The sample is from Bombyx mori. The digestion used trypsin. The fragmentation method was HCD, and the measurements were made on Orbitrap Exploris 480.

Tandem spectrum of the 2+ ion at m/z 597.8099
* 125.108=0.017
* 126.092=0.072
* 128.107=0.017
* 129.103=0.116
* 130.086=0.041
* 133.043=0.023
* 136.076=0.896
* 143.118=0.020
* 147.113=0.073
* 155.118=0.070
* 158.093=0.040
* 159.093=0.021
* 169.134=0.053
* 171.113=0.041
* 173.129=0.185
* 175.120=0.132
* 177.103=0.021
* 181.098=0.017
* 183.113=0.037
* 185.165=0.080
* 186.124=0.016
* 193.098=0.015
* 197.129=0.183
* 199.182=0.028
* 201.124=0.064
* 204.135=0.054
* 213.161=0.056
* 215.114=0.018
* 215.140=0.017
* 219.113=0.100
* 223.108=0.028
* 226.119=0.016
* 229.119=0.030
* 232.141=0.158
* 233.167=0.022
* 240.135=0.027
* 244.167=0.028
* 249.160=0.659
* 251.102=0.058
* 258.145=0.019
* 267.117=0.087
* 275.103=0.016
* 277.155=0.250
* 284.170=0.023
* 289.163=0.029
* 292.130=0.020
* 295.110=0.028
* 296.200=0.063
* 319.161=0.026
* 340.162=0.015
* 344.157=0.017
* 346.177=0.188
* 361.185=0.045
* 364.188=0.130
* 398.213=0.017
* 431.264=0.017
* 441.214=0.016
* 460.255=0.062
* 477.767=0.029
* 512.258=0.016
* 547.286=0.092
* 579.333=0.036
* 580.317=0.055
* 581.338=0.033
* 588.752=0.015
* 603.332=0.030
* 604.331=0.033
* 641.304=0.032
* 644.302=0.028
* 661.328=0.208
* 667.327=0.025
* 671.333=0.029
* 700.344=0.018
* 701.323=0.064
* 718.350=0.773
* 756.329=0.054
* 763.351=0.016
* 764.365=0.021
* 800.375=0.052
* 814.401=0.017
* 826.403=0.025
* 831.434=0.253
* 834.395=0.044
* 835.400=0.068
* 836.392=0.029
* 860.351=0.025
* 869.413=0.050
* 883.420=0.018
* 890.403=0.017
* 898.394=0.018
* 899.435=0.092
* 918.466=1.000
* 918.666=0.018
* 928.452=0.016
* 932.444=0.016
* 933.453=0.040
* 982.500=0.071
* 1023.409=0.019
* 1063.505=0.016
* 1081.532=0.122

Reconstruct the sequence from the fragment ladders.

A neutral mass of 1193.605 Da follows from the precursor at m/z 597.8099 with charge 2+.

y ions: C-terminus first, starting mass water plus a proton (19.018):
y1 175.120: +156.102 = R
y2 232.141: +57.021 = G
y3 361.185: +129.044 = E
y4 460.255: +99.070 = V
y5 547.286: +87.031 = S
y6 661.328: +114.042 = N
y7 718.350: +57.022 = G
y8 831.434: +113.084 = L/I
y9 918.466: +87.032 = S
y10 1081.532: +163.066 = Y
The whole peptide (MH+) lies 113.08 above the last y ion, matching L/I

b series, read from the N-terminus, beginning at a proton (1.007):
b2 277.155: +276.148 = maybe L/I + Y; order not shown
b3 364.188: +87.033 = S

Calculated mass 1193.604 Da; matched peptide LYSIGNSVEGR. These steps cannot tell L from I.

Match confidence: 99%
Assigned peaks:
- 918.466: y_9
- 136.076: imm. Y
- 718.350: y_7
- 249.160: a_2
- 831.434: y_8
- 277.155: b_2
- 661.328: y_6
- 346.177: b_3-18
- 173.129: internal SI-28
- 232.141: y_2
- 175.120: y_1
- 364.188: b_3
- 1081.532: y_10
- 547.286: y_5
- 701.323: y_7-17
- 201.124: internal SI
- 460.255: y_4
- 251.102: internal YS
- 361.185: y_3
- 171.113: internal IG
- 158.093: y_1-17
- 183.113: internal SI-18
- 229.119: internal VE
- 644.302: y_6-17
- 223.108: internal YS-28
- 240.135: internal SIG-18
- 143.118: internal IG-28
- 258.145: internal SIG
- 700.344: y_7-18
- 215.114: y_2-17
- 814.401: y_8-17
- 344.157: y_3-17